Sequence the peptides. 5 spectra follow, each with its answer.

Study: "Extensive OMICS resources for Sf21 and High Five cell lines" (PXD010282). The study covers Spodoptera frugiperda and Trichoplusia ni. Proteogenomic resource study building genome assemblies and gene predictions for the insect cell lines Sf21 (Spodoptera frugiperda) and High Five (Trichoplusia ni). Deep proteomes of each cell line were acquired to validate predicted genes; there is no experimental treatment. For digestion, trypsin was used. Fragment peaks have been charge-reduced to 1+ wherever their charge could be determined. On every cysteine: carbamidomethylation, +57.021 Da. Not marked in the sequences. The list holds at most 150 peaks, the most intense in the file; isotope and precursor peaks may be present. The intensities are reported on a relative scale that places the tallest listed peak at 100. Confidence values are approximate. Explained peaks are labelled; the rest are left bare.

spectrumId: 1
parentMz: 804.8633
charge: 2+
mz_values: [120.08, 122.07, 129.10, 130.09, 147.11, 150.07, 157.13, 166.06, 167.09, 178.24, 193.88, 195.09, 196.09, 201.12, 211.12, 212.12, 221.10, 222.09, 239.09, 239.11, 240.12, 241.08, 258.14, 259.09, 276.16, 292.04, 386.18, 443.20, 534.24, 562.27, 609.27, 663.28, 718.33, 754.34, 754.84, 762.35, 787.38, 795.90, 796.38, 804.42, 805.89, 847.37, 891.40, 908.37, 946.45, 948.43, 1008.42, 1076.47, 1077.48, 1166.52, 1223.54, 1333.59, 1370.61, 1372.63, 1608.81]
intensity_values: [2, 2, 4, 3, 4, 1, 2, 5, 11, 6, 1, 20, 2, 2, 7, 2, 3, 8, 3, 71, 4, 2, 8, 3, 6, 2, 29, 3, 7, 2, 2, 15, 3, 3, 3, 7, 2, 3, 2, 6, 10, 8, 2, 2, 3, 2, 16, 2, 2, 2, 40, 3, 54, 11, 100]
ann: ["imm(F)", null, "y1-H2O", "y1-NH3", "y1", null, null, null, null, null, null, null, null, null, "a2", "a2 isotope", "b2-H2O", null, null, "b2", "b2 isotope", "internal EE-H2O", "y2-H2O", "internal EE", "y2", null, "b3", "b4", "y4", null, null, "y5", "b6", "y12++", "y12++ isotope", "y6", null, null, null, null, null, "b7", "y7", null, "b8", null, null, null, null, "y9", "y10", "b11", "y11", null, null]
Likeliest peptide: THFGFQEVEEEEK (confident, 99%)
Bonds covered: 10 of 12; Order taken from the database: F5-Q6

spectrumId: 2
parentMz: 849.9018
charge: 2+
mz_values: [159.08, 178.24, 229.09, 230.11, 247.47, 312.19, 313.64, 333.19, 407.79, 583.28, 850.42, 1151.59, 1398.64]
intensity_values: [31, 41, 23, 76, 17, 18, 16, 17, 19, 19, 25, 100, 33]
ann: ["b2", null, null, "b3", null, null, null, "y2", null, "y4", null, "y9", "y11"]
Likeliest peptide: TGAASCPLQMVSYWK (probable, 90%)
Bonds covered: 6 of 14; Order taken from the database: T1-G2, S5-C6, P7-V11, S12-Y13, W14-K15

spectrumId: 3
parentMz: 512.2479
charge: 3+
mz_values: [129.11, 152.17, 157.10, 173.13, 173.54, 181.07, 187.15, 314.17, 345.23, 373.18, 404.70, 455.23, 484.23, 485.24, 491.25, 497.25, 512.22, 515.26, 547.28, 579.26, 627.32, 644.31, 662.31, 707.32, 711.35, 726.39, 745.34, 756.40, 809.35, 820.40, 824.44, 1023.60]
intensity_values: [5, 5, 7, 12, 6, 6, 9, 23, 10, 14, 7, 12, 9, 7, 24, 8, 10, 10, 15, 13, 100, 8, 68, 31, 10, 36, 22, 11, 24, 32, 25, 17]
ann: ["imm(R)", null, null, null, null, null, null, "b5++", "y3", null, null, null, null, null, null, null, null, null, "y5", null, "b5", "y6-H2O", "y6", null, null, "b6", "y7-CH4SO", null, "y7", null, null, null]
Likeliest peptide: LRNQDVM[+15.9949]DSDVAR (probable, 90%)
Bonds covered: 5 of 12; Order taken from the database: L1-D5, S9-D10, V11-R13

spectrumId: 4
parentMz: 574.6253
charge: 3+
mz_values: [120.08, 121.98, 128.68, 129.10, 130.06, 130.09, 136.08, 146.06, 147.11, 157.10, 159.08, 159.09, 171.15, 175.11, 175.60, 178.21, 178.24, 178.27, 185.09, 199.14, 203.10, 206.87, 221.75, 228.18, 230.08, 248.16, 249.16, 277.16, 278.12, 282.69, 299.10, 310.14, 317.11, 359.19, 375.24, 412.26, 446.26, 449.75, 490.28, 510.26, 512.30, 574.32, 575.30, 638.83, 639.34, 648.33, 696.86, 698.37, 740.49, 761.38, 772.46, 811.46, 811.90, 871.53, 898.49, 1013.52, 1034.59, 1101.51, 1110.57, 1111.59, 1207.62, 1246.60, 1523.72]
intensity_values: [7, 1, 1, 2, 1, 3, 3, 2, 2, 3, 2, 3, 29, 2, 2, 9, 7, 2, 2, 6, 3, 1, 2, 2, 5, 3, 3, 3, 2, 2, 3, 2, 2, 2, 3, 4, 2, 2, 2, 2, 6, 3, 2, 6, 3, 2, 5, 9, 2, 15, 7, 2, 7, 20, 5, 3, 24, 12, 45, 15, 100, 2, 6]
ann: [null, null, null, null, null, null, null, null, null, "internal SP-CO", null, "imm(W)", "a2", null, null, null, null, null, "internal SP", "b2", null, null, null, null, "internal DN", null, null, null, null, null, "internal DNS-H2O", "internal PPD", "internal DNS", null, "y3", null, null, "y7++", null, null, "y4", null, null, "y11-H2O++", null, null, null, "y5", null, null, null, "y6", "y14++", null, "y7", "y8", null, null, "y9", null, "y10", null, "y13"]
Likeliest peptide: VVDNSPPDSLWHSLR (confident, 99%)
Bonds covered: 10 of 14; Order taken from the database: D3-S5, S13-R15

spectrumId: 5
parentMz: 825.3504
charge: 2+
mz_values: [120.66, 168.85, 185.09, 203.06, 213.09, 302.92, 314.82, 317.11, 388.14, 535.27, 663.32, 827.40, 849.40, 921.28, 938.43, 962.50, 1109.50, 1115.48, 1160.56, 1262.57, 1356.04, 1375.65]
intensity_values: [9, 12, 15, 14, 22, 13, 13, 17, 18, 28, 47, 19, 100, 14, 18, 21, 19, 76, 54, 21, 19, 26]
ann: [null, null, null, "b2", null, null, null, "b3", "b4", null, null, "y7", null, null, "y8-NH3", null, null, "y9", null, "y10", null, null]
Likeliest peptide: SDNAFCQMVESAYK (probable, 90%)
Bonds covered: 5 of 13; Order taken from the database: S1-D2, C6-Q7, M8-K14